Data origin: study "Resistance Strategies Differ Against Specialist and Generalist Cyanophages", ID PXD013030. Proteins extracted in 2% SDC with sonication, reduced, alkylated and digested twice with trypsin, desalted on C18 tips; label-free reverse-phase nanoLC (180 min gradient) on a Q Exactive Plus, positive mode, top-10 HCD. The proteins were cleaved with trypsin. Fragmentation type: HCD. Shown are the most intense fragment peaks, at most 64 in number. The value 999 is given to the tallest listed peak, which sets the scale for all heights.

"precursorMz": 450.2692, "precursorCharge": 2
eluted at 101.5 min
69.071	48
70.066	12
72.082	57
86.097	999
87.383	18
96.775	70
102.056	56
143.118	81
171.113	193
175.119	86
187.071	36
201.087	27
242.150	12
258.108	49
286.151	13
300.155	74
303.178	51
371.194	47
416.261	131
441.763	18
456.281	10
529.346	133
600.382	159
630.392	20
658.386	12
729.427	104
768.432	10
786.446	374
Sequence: (+57.02)-LEALIQR
Confidence in the match: very weak
Alternatives: (+57.02)-IEALLQR (very weak); (+57.02)-IEAILQR (very weak)
Leucine and isoleucine cannot be told apart here.
Fragment matches, taking the likeliest candidate:
86.097: imm(L/I)
102.056: imm(E)
143.118: a1
171.113: b1
175.119: y1
201.087: internal-EA
242.150: internal-IQ
286.151: y2-NH3
300.155: b2
303.178: y2
371.194: b3
416.261: y3
529.346: y4
600.382: y5
729.427: y6